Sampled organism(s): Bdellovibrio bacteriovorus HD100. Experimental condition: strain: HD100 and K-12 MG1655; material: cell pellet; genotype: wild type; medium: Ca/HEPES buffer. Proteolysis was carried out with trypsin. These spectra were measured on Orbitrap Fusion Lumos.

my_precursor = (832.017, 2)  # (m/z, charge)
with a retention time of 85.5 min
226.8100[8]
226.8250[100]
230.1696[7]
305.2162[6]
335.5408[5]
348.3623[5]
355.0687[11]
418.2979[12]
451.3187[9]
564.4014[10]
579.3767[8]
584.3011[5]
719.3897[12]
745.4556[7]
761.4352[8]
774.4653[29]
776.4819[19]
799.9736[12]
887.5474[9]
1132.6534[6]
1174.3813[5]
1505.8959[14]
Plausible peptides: {"(tmtpro)-LLQDLPDLK(tmtpro)": "confident"}
Modifications: a TMTpro tag on the N-terminus and a TMTpro tag on K9
Theoretical neutral mass: 1662.0213 Da
Matched intensity: 33%
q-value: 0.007
Protein match: Putative glycosyltransferase (Bd1696, Q6MMD9)
Protein positions: 247-255
Measured neutral mass: 1662.019 Da
Residues whose order the peaks leave open: Q3-D4, P6-D7
Peak labels:
| m/z | ion |
|---|---|
| 305.2162 | tag ion |
| 418.2979 | b1 |
| 451.3187 | y1 |
| 564.4014 | y2 |
| 774.4653 | b4 |
| 776.4819 | y4 |
| 887.5474 | b5 |
| 1132.6534 | y7 |